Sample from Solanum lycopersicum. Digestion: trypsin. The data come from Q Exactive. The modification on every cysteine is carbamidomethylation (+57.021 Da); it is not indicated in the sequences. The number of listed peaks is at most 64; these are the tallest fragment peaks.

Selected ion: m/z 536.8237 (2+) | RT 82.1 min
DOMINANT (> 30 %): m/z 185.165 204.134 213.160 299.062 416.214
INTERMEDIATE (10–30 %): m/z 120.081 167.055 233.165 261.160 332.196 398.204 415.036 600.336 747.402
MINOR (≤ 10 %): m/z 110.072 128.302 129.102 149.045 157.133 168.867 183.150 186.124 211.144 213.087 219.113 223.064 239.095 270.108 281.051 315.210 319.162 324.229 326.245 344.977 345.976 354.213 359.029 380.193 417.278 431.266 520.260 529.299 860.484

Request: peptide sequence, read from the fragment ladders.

For precursor m/z 536.8237 and charge 2+: neutral mass 1071.633 Da.

Here is the y series, read from the C-terminus and starting from water plus a proton (19.018):
y2 204.134: +185.116 = tentatively G + K, order unknown
y3 319.162: +115.028 = D
y4 416.214: +97.052 = P
y5 529.299: +113.085 = L/I
y6 600.336: +71.037 = A
y7 747.402: +147.066 = F
y8 860.484: +113.082 = L/I
Last y ion to whole peptide (MH+): 212.16 = tentatively L/I + V, order unknown

Beginning at a proton (1.007), read the b ions from the N-terminus:
b2 213.160: +212.153 = tentatively L/I + V, order unknown
b3 326.245: +113.085 = L/I

Result: <gap 212.153>LFALPD<gap 185.116>, incomplete where a mass is shown. L = Leu or Ile.

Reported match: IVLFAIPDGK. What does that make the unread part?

212.153 Da is IV, whose residues add up to 212.152.
185.116 Da is GK, whose residues add up to 185.116.
Whole peptide: calculated 1071.633 Da, measured 1071.633.

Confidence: 0.99
Peak labels:
| m/z | ion |
|---|---|
| 416.214 | y_4 |
| 185.165 | a_2 |
| 213.160 | b_2 |
| 204.134 | y_2 |
| 332.196 | int(LFA) |
| 600.336 | y_6 |
| 120.081 | immonium F |
| 747.402 | y_7 |
| 398.204 | y_4-H2O |
| 261.160 | int(LF) |
| 233.165 | int(LF-CO) |
| 860.484 | y_8 |
| 529.299 | y_5 |
| 319.162 | y_3 |
| 211.144 | int(IP) |
| 129.102 | y_1-H2O |
| 219.113 | int(FA) |
| 326.245 | b_3 |
| 186.124 | y_2-H2O |
| 270.108 | int(PDG) |
| 431.266 | int(VLFA) |
| 183.150 | int(IP-CO) |
| 213.087 | int(PD) |